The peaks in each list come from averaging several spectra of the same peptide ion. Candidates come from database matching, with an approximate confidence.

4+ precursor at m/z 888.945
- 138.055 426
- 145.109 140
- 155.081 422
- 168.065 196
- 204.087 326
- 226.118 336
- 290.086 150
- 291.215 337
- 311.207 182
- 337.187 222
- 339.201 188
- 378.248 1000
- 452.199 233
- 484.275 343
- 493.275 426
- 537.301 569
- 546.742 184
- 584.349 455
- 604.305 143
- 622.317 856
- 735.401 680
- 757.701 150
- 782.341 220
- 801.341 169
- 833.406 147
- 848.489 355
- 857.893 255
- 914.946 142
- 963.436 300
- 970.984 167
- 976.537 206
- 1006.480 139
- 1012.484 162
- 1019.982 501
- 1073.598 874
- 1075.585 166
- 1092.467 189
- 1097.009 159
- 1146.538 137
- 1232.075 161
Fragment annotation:
| m/z | ion |
|---|---|
| 378.248 | y2+ |
| 1073.598 | y9+ |
| 622.317 | y4+ |
| 735.401 | y5+ |
| 537.301 | y9++ |
| 1019.982 | b16++ |
| 493.275 | y3+ |
| 155.081 | int(PG) |
| 848.489 | y6+ |
| 484.275 | b3-H3PO4+ |
| 291.215 | y1+ |
| 226.118 | int(PGA) |
| 963.436 | b15++ |
| 857.893 | b13++ |
| 976.537 | y8+ |
| 1092.467 | b8-H2O+ |
| 339.201 | int(PGAL) |
| 546.742 | b8-H2O++ |
| 801.341 | b12++ |
| 970.984 | b16-H3PO4++ |
| 1232.075 | b21-NH3++ |
| 1097.009 | b18++ |
| 604.305 | y4-H2O+ |
| 145.109 | tag ion |
| 1146.538 | b19++ |
Peptide call: [iTRAQ4plex]-RNS[Phospho]PMAQTPPC[Carbamidomethyl]HLPNIPGVTSPGALIEDSK[iTRAQ4plex]
Confidence in the match: more likely than not, 65%
Alternative assignments: [iTRAQ4plex]-RNSPMAQT[Phospho]PPC[Carbamidomethyl]HLPNIPGVTSPGALIEDSK[iTRAQ4plex] (less likely, 30%)
Organism: Mus musculus

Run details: Sample from Mus musculus. How were the ions fragmented? By HCD.